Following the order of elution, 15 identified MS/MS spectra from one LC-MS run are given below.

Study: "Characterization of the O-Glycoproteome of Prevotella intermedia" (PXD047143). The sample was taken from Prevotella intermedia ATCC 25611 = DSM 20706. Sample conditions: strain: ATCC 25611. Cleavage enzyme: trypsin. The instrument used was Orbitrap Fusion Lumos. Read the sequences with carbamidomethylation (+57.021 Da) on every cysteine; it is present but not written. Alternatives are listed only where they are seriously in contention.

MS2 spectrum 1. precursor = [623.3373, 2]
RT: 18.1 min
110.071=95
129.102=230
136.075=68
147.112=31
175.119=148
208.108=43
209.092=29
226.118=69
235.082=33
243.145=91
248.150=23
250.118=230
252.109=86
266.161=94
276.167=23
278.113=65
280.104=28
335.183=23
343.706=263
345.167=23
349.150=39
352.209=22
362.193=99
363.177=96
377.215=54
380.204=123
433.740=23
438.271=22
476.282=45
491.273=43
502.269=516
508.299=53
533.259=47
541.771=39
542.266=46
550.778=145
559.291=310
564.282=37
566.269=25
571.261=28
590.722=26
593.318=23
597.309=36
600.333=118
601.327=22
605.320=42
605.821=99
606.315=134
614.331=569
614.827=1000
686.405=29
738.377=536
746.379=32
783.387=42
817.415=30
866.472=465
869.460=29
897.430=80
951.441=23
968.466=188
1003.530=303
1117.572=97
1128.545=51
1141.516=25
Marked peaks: 614.827 -> prec-NH3²⁺, 614.331 -> prec-H2O²⁺, 738.377 -> y6, 502.269 -> y8²⁺, 866.472 -> y7, 559.291 -> y9²⁺, 1003.530 -> y8, 175.119 -> y1, 550.778 -> y9-NH3²⁺, 380.204 -> b3, 362.193 -> b3-H2O, 1117.572 -> y9, 363.177 -> b3-NH3, 110.071 -> immonium H, 266.161 -> int(HK), 243.145 -> b2, 252.109 -> int(NH), 226.118 -> b2-NH3, 377.215 -> y3, 508.299 -> b4, 476.282 -> y4, 491.273 -> b4-NH3, 605.320 -> b5-H2O, 869.460 -> b7, 276.167 -> y2, 433.740 -> y7²⁺, 352.209 -> a3
Possible peptides:
1. KNHKDFVTTR (prob. 0.99)
Likely co-fragmented peptide: NYANSEEYKK [z=2] - 147.112 -> y1, 278.113 -> b2, 349.150 -> b3, 438.271 -> y3, 783.387 -> y6, 897.430 -> y7, 968.466 -> y8

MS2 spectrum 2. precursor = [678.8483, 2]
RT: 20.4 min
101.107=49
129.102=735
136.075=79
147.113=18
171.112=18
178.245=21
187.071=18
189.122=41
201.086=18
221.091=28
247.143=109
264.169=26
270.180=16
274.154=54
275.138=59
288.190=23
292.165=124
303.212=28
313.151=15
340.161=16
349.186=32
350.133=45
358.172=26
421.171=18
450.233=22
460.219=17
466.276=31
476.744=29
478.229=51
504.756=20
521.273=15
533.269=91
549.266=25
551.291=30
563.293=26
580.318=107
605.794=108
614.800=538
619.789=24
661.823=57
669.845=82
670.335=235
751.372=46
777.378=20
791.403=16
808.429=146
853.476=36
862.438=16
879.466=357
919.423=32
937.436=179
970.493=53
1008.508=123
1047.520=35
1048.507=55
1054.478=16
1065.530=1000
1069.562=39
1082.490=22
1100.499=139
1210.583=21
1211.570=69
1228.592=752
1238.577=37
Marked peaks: 1065.530 -> y9, 1228.592 -> y10, 129.102 -> y1-H2O, 614.800 -> y10²⁺, 879.466 -> y7, 670.335 -> prec-NH3²⁺, 808.429 -> y6, 292.165 -> b2, 1008.508 -> y8, 605.794 -> b10²⁺, 580.318 -> y4, 533.269 -> y9²⁺, 669.845 -> prec-H2O²⁺, 136.075 -> immonium Y, 1211.570 -> y10-NH3, 275.138 -> b5²⁺, 1048.507 -> y9-NH3, 274.154 -> b2-H2O, 478.229 -> b4, 101.107 -> a1, 350.133 -> int(YGE), 1047.520 -> y9-H2O, 349.186 -> b3, 466.276 -> y3, 303.212 -> y2, 221.091 -> int(YG), 264.169 -> a2, 563.293 -> y4-NH3, 549.266 -> b5, 450.233 -> a4, 1210.583 -> b10, 504.756 -> y8²⁺, 777.378 -> b7, 421.171 -> int(YGEA), 187.071 -> int(GE), 147.113 -> y1, 201.086 -> int(EA), 460.219 -> b4-H2O, 862.438 -> y7-NH3, 791.403 -> y6-NH3, 1054.478 -> b9, 521.273 -> a5
Possible peptides:
1. KYGEAEVNYRK (prob. 0.99)

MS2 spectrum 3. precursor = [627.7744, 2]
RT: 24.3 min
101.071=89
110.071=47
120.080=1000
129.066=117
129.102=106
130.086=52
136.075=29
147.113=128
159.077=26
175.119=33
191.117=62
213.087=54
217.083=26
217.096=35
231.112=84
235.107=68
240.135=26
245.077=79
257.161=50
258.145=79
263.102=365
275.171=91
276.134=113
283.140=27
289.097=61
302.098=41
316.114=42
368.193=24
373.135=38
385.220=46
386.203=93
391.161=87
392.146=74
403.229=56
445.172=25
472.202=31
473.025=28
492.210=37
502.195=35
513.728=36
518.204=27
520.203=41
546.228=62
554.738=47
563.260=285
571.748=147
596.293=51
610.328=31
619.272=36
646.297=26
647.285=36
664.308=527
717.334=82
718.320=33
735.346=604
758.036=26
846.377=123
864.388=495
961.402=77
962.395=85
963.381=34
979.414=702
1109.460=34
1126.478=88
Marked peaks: 120.080 -> immonium F, 979.414 -> y8, 735.346 -> y6, 664.308 -> y5, 864.388 -> y7, 263.102 -> int(FD), 563.260 -> y4, 147.113 -> y1, 846.377 -> y7-H2O, 129.066 -> b2, 276.134 -> b3, 129.102 -> y1-H2O, 386.203 -> y3-NH3, 275.171 -> y2, 101.071 -> a2, 1126.478 -> y9, 391.161 -> b4, 962.395 -> y8-NH3, 717.334 -> y6-H2O, 258.145 -> y2-NH3, 245.077 -> int(DE), 961.402 -> y8-H2O, 392.146 -> int(FDE), 235.107 -> int(FD-CO), 546.228 -> y4-NH3, 289.097 -> int(CQ), 403.229 -> y3, 130.086 -> y1-NH3, 257.161 -> y2-H2O, 554.738 -> y9-H2O²⁺, 385.220 -> y3-H2O, 316.114 -> int(DEA), 520.203 -> b5, 492.210 -> a5, 647.285 -> y5-NH3, 502.195 -> b5-H2O, 1109.460 -> y9-NH3, 718.320 -> y6-NH3, 518.204 -> int(TCQQ), 646.297 -> y5-H2O, 217.083 -> int(DE-CO)
Possible peptides:
1. GAFDEATCQQK (prob. 0.99)

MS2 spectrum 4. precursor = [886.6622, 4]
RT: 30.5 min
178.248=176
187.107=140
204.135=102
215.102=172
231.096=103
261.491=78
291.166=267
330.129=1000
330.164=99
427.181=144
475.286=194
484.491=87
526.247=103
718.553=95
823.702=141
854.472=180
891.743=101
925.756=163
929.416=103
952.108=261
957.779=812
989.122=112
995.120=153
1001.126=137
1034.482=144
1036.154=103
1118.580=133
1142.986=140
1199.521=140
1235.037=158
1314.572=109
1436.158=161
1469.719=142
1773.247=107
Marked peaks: 330.129 -> b3, 957.779 -> y26³⁺, 291.166 -> y3, 475.286 -> y5, 854.472 -> y8, 215.102 -> b2, 1436.158 -> y26²⁺, 1034.482 -> y28³⁺, 1469.719 -> y13, 187.107 -> a2, 1118.580 -> y10, 231.096 -> int(TE), 526.247 -> b5-H2O, 204.135 -> y2, 891.743 -> y24³⁺, 330.164 -> int(DLT)
Possible peptides:
1. VDDLTEPTNQQNHAATSHDSTYTYHEIAISGK (prob. 0.90)

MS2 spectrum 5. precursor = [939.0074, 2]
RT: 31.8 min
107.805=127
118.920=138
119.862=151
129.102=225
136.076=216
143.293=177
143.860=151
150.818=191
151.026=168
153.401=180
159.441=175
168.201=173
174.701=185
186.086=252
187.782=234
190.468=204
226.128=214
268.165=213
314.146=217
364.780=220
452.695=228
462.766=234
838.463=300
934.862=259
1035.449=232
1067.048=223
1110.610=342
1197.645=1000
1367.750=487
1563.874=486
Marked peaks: 1197.645 -> y12, 1367.750 -> y14, 1563.874 -> y16, 1110.610 -> y11, 186.086 -> b2, 129.102 -> y1-H2O, 314.146 -> b3, 136.076 -> immonium Y, 268.165 -> int(PVA)
Possible peptides:
1. ANQPVAVSYAGSVTASVKK (prob. 0.90)

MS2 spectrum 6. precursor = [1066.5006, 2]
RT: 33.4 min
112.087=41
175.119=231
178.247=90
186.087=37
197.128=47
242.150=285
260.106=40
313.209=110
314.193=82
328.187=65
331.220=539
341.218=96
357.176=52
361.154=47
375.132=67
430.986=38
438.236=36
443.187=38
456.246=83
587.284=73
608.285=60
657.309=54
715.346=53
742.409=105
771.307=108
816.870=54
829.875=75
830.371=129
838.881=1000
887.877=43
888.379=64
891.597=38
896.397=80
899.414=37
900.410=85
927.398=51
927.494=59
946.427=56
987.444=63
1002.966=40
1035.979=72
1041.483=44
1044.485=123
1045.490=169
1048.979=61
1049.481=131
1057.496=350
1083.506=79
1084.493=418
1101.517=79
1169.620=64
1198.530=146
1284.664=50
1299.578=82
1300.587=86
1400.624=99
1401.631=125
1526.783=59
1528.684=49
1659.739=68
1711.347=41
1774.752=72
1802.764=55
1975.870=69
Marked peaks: 838.881 -> y14²⁺, 331.220 -> y2, 1084.493 -> y9-NH3, 1057.496 -> prec-H2O²⁺, 242.150 -> b3, 175.119 -> y1, 1198.530 -> b12-NH3, 830.371 -> y14-NH3²⁺, 1401.631 -> y12-NH3 M+1, 313.209 -> y2-H2O, 1400.624 -> y12-NH3, 341.218 -> b4, 1300.587 -> y11-NH3 M+1, 900.410 -> b9-NH3, 456.246 -> b5, 314.193 -> y2-NH3, 1299.578 -> y11-NH3, 896.397 -> y15²⁺, 1083.506 -> y9-H2O, 1101.517 -> y9, 829.875 -> y14-H2O²⁺, 587.284 -> b6, 1774.752 -> y15-NH3, 1659.739 -> y14-NH3, 375.132 -> int(DMQ), 328.187 -> int(IVD), 888.379 -> y15-NH3²⁺ M+1, 987.444 -> y8-NH3, 608.285 -> y10²⁺, 657.309 -> y5-NH3, 715.346 -> b7, 1528.684 -> y13-NH3, 361.154 -> int(MQT), 887.877 -> y15-NH3²⁺, 112.087 -> immonium R-NH3, 260.106 -> int(MQ), 438.236 -> b5-H2O
Possible peptides:
1. GAIVDMQTTNPSGWNNDRR (prob. 0.99)
Likely co-fragmented peptide: NAAGEYELDKNGQPIVEER [z=2] - 186.087 -> b2, 443.187 -> b5, 742.409 -> y6, 927.494 -> y8, 1169.620 -> y10, 1526.783 -> y13

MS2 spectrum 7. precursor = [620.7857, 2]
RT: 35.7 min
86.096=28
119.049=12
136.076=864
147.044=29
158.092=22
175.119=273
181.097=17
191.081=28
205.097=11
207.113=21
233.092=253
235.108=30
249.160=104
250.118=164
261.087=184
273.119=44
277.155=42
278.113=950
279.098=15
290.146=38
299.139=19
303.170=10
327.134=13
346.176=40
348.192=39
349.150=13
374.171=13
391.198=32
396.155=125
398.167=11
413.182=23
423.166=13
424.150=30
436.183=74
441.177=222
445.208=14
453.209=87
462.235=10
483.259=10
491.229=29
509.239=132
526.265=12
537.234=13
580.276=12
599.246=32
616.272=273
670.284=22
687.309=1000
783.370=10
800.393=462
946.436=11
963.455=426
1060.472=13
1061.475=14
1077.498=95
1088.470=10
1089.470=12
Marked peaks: 687.309 -> y5, 278.113 -> b2, 136.076 -> immonium Y, 800.393 -> y6, 963.455 -> y7, 175.119 -> y1, 616.272 -> y4, 441.177 -> b3, 261.087 -> b2-NH3, 250.118 -> a2, 249.160 -> int(YI-CO), 1077.498 -> y8, 453.209 -> y3, 436.183 -> y3-NH3, 273.119 -> y2-NH3, 277.155 -> int(YI), 348.192 -> int(YIA), 290.146 -> y2, 599.246 -> y4-NH3, 391.198 -> int(NYI), 424.150 -> b3-NH3, 235.108 -> int(AY), 86.096 -> immonium L/I, 413.182 -> a3, 670.284 -> y5-NH3, 158.092 -> y1-NH3, 207.113 -> int(AY-CO), 299.139 -> int(YY-CO), 279.098 -> int(YD), 1061.475 -> y8-NH3 M+1, 1060.472 -> y8-NH3, 327.134 -> int(YY), 423.166 -> b3-H2O, 537.234 -> b4-NH3, 946.436 -> y7-NH3, 462.235 -> int(NYIA), 783.370 -> y6-NH3
Possible peptides:
1. YNYIAYYDR (prob. 0.99)

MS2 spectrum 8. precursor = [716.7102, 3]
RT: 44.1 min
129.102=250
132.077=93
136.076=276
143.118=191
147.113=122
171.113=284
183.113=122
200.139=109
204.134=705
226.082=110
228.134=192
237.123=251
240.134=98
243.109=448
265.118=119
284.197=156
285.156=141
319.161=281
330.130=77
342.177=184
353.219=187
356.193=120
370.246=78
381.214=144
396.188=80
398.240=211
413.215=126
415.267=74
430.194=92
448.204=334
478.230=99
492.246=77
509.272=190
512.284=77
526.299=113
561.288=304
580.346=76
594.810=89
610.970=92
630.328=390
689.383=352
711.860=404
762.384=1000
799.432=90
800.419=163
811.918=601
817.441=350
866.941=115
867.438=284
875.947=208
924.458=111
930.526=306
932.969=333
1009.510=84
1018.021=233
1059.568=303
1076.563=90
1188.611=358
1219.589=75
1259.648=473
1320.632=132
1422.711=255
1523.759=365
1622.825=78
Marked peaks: 762.384 -> y13²⁺, 204.134 -> y2, 811.918 -> y14²⁺, 1259.648 -> y11, 243.109 -> int(NQ), 711.860 -> y12²⁺, 630.328 -> y11²⁺, 1523.759 -> y13, 1188.611 -> y10, 689.383 -> y6, 817.441 -> y7, 448.204 -> y4, 932.969 -> y16²⁺, 930.526 -> y8, 561.288 -> y5, 1059.568 -> y9, 171.113 -> b2, 867.438 -> y15-NH3²⁺, 319.161 -> y3, 136.076 -> immonium Y, 1422.711 -> y12, 237.123 -> int(TY-CO), 129.102 -> y1-H2O, 1018.021 -> y18²⁺, 398.240 -> b4, 875.947 -> y15²⁺, 228.134 -> int(LN), 143.118 -> a2, 509.272 -> b5-NH3, 342.177 -> int(NQV), 800.419 -> y7-NH3, 284.197 -> b3, 381.214 -> b4-NH3, 285.156 -> int(GLN), 413.215 -> int(GLNQ), 147.113 -> y1, 356.193 -> int(LNQ), 265.118 -> int(TY), 866.941 -> y15-H2O²⁺, 526.299 -> b5, 924.458 -> y16-NH3²⁺, 200.139 -> int(LN-CO), 430.194 -> y4-H2O, 799.432 -> y7-H2O, 594.810 -> y10²⁺, 1009.510 -> y18-NH3²⁺, 370.246 -> a4, 1622.825 -> y14, 492.246 -> int(QVTY), 330.130 -> int(AEE)
Possible peptides:
1. LGLNQVTYAEEIQKIEDGK (prob. 0.99)

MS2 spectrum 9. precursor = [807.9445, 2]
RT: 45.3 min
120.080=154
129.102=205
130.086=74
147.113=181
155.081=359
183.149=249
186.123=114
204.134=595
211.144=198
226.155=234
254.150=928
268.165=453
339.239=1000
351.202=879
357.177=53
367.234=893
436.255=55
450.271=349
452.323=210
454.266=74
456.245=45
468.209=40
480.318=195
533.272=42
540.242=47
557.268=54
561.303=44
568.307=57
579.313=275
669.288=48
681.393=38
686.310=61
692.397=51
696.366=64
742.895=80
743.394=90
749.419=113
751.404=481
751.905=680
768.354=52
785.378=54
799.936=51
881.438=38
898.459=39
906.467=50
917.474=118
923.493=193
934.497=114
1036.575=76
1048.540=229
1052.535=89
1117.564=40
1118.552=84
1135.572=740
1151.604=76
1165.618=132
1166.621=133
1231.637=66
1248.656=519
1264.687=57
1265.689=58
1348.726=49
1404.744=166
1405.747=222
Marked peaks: 339.239 -> a4, 254.150 -> int(PGV), 367.234 -> b4, 351.202 -> y3, 1135.572 -> y11, 751.905 -> y15²⁺ M+1, 204.134 -> y2, 1248.656 -> y12, 751.404 -> y15²⁺, 268.165 -> b3, 155.081 -> int(PG), 450.271 -> y4, 579.313 -> y5, 183.149 -> a2, 1048.540 -> y10, 1405.747 -> y14 M+1, 452.323 -> a5, 129.102 -> y1-H2O, 211.144 -> b2, 480.318 -> b5, 923.493 -> b10, 147.113 -> y1, 1404.744 -> y14, 120.080 -> immonium F, 1166.621 -> b12 M+1, 1165.618 -> b12, 917.474 -> y9-NH3, 186.123 -> y2-H2O, 934.497 -> y9, 749.419 -> y7, 743.394 -> y15-NH3²⁺ M+1, 1118.552 -> y11-NH3, 742.895 -> y15-NH3²⁺, 1036.575 -> b11, 130.086 -> y1-NH3, 454.266 -> int(PGVIS), 1231.637 -> y12-NH3, 1265.689 -> b13 M+1, 1264.687 -> b13, 568.307 -> int(PGVISN), 357.177 -> int(GGIE), 692.397 -> y6, 906.467 -> b10-NH3, 561.303 -> y5-H2O, 1117.564 -> y11-H2O, 681.393 -> b7
Possible peptides:
1. LPGVISNQGGIEVFGK (prob. 0.99)

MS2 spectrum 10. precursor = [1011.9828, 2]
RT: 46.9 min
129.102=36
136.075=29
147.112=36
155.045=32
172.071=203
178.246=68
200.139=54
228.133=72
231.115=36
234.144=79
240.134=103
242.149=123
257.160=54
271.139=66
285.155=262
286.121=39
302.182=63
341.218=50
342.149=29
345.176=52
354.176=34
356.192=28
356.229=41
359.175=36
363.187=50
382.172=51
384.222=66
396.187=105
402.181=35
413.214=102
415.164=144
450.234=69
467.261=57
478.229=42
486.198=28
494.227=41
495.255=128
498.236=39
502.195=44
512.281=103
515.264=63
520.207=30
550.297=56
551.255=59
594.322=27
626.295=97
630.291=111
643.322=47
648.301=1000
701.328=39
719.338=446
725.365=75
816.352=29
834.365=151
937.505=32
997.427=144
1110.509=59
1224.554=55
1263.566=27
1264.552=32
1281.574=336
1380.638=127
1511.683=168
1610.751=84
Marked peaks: 648.301 -> y6, 719.338 -> y7, 1281.574 -> y12, 285.155 -> b3, 172.071 -> b2, 1511.683 -> y14, 834.365 -> y8, 997.427 -> y9, 415.164 -> int(PGME), 495.255 -> b5-NH3, 1380.638 -> y13, 242.149 -> int(LQ), 630.291 -> y6-H2O, 396.187 -> b4-NH3, 512.281 -> b5, 413.214 -> b4, 626.295 -> b6-NH3, 1610.751 -> y15, 234.144 -> y2, 725.365 -> b7-NH3, 228.133 -> int(NL), 271.139 -> int(VGN), 384.222 -> int(VGNL), 1110.509 -> y10, 1224.554 -> y11, 257.160 -> a3, 200.139 -> int(NL-CO), 345.176 -> y3-H2O, 363.187 -> y3, 341.218 -> int(LQV), 643.322 -> b6, 502.195 -> int(PGMES), 494.227 -> y4, 286.121 -> int(PGM), 701.328 -> y7-H2O, 231.115 -> int(VM), 129.102 -> y1-H2O, 147.112 -> y1, 359.175 -> int(QVM), 402.181 -> int(MVGN), 155.045 -> b2-NH3, 1264.552 -> y12-NH3, 136.075 -> immonium Y, 816.352 -> y8-H2O, 356.192 -> int(NLQ), 1263.566 -> y12-H2O
Possible peptides:
1. GNLQVMVGNLYDAPGMESK (prob. 0.99)

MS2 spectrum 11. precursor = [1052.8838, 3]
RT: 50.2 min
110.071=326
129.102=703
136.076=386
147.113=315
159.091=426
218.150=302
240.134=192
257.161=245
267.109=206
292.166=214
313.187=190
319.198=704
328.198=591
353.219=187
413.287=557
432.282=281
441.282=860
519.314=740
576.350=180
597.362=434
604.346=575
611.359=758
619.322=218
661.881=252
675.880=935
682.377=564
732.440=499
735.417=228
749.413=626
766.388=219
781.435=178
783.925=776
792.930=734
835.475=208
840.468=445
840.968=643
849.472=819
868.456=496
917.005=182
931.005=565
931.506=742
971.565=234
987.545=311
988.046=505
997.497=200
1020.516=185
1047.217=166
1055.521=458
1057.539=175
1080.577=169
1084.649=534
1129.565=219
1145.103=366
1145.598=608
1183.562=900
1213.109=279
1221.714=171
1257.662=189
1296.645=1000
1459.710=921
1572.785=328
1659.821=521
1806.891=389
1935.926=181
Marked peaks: 1296.645 -> y11, 675.880 -> b13²⁺, 1459.710 -> y12, 1183.562 -> y10, 441.282 -> b5, 849.472 -> b16²⁺, 783.925 -> b15-H2O²⁺, 611.359 -> b12²⁺, 931.506 -> b17²⁺ M+1, 519.314 -> y5, 792.930 -> b15²⁺, 319.198 -> y3, 129.102 -> y1-H2O, 840.968 -> b16-H2O²⁺ M+1, 749.413 -> b14²⁺, 1145.598 -> b21²⁺ M+1, 328.198 -> b4, 604.346 -> b6, 931.005 -> b17²⁺, 682.377 -> y6, 413.287 -> a5, 1084.649 -> b11, 1659.821 -> y14, 988.046 -> b18²⁺ M+1, 732.440 -> b7, 868.456 -> y7, 840.468 -> b16-H2O²⁺, 159.091 -> immonium W, 1806.891 -> y15, 136.076 -> immonium Y, 1145.103 -> b21²⁺, 1572.785 -> y13, 110.071 -> immonium H, 147.113 -> y1, 987.545 -> b18²⁺, 218.150 -> y2, 432.282 -> y4, 1213.109 -> y21²⁺, 257.161 -> b3, 971.565 -> b10, 619.322 -> int(PAALHE), 292.166 -> int(YK), 267.109 -> int(HE), 997.497 -> y8, 240.134 -> b3-NH3, 313.187 -> int(GAAI), 353.219 -> int(PAAL), 1935.926 -> y16, 576.350 -> a6, 1221.714 -> b12, 1080.577 -> b20²⁺, 1047.217 -> prec-NH3³⁺
Possible peptides:
1. KGAAIYKPAALHEFSLYLEGEWYSLTAK (prob. 0.99)

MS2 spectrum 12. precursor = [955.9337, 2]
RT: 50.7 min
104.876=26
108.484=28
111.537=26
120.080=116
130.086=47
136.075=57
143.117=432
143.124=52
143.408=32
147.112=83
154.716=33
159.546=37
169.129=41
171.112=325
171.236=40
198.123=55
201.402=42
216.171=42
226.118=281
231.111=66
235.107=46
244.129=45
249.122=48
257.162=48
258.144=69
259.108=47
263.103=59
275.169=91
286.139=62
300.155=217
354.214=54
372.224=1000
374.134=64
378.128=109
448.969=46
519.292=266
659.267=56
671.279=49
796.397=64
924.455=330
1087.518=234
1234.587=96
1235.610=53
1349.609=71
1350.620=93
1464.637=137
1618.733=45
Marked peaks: 372.224 -> y3, 143.117 -> a2, 924.455 -> y8, 171.112 -> b2, 226.118 -> int(PQ), 519.292 -> y4, 1087.518 -> y9, 300.155 -> b3, 1464.637 -> y12, 120.080 -> immonium F, 378.128 -> int(FDD), 1234.587 -> y10, 1350.620 -> y11 M+1, 275.169 -> y2, 147.112 -> y1, 1349.609 -> y11, 258.144 -> y2-NH3, 796.397 -> y6, 263.103 -> int(FD), 136.075 -> immonium Y, 659.267 -> b6-H2O, 198.123 -> int(PQ-CO), 354.214 -> y3-H2O, 257.162 -> y2-H2O, 130.086 -> y1-NH3, 235.107 -> int(FD-CO)
Possible peptides:
1. GLEFDDFYGANYFPQK (prob. 0.99)

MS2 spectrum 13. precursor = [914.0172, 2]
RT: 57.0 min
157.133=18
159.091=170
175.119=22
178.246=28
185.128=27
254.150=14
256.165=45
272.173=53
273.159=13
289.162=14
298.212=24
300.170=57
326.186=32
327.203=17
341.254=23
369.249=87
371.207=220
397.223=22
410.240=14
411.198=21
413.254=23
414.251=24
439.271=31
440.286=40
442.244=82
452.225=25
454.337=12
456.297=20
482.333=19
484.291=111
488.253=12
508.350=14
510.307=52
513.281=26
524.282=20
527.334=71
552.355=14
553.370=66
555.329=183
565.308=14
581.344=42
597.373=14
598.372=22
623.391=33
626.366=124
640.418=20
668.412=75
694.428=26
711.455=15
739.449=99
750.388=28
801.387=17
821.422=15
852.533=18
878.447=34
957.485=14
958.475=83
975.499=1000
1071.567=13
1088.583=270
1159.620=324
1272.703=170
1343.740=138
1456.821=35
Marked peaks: 975.499 -> y9, 1159.620 -> y11, 1088.583 -> y10, 371.207 -> b3, 555.329 -> b5, 159.091 -> immonium W, 1272.703 -> y12, 1343.740 -> y13, 484.291 -> b4, 739.449 -> b7, 369.249 -> int(LAIA), 958.475 -> y9-NH3, 668.412 -> b6, 527.334 -> a5, 300.170 -> int(LW), 272.173 -> int(LW-CO), 256.165 -> int(AIA), 1456.821 -> y14, 878.447 -> y8, 750.388 -> y6, 185.128 -> b2, 452.225 -> y3, 298.212 -> int(LAI), 413.254 -> int(LWL), 175.119 -> y1, 411.198 -> int(PGAGQ), 640.418 -> a6, 456.297 -> a4, 524.282 -> int(PGAGQI), 852.533 -> b8, 157.133 -> a2, 821.422 -> y7, 711.455 -> a7, 565.308 -> y4, 289.162 -> y2, 488.253 -> y9²⁺
Possible peptides:
1. ALWLAIALPGAGQIYNR (prob. 0.99)

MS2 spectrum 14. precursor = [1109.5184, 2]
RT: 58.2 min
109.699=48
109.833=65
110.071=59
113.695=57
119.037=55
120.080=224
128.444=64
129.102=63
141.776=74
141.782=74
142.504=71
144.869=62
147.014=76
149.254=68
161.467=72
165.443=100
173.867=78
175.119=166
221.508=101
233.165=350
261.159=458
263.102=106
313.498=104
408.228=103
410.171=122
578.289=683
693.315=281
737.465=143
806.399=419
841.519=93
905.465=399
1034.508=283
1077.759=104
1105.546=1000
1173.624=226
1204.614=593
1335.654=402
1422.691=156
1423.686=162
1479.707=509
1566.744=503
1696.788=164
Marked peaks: 1105.546 -> y10, 578.289 -> y5, 1204.614 -> y11, 1479.707 -> y14, 1566.744 -> y15, 261.159 -> b2, 806.399 -> y7, 1335.654 -> y12, 905.465 -> y8, 233.165 -> a2, 1034.508 -> y9, 693.315 -> y6, 120.080 -> immonium F, 175.119 -> y1, 1423.686 -> y13 M+1, 1422.691 -> y13, 410.171 -> int(FFD), 263.102 -> int(FD), 408.228 -> b3
Possible peptides:
1. LFFDESGSMVAEVIDNTTSR (prob. 0.99)

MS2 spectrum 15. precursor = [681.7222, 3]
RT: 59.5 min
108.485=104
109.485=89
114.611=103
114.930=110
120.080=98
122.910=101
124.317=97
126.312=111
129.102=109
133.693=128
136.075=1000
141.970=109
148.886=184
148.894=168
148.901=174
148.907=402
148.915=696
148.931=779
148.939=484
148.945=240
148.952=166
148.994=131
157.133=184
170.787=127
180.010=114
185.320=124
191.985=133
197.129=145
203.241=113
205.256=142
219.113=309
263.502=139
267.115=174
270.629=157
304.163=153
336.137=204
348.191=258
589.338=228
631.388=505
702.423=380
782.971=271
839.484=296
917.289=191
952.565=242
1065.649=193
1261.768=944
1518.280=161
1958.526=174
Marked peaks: 136.075 -> immonium Y, 1261.768 -> y11, 631.388 -> y11²⁺, 702.423 -> y6, 839.484 -> y7, 782.971 -> y14²⁺, 348.191 -> b3, 952.565 -> y8, 589.338 -> y5, 336.137 -> int(MGF), 1065.649 -> y9, 157.133 -> a2, 304.163 -> int(GFV), 129.102 -> y1-H2O, 120.080 -> immonium F
Possible peptides:
1. LAYMGFVPVLLHLPTIMK (prob. 0.90)